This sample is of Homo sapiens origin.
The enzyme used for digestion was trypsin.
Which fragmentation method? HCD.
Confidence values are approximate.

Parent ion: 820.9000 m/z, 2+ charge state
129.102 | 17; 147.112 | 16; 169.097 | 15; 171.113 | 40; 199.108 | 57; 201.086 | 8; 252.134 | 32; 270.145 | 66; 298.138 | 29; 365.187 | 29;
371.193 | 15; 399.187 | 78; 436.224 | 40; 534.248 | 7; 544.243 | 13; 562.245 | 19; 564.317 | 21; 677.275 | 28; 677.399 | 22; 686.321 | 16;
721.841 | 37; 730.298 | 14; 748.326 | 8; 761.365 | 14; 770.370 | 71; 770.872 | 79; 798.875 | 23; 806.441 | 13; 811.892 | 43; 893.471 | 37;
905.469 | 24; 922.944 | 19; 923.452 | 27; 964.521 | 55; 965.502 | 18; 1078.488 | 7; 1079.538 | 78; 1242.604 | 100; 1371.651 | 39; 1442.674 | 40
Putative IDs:
- TPAQ[Deamidated]YDASELKASMK (prob. 90%)
PTMs: deamidation on Q4
Formula: C70H113N17O26S
Calculated monoisotopic mass: 1639.7763 Da
Bonds covered: 13 of 14
Observed mass: 1639.785 Da
Order not shown by the fragments: S13-M14
Explained peaks: y1-H2O 129.102 | y1 147.112 | internal PA 169.097 | a2 171.113 | b2 199.108 | internal AQ[Deamidated] 201.086 | b3-H2O 252.134 | b3 270.145 | internal PAQ[Deamidated] 298.138 | y3 365.187 | a4 371.193 | b4 399.187 | y4 436.224 | b5-H2O 544.243 | b5 562.245 | y5 564.317 | b6 677.275 | y6 677.399 | y12²⁺ 686.321 | y13²⁺ 721.841 | b7-H2O 730.298 | b7 748.326 | y14-H2O²⁺ 761.365 | y14²⁺ 770.370 | y14²⁺ 13C 770.872 | y7 806.441 | parent-H2O²⁺ 811.892 | y8 893.471 | y9 964.521 | y10 1079.538 | y11 1242.604 | y12 1371.651 | y13 1442.674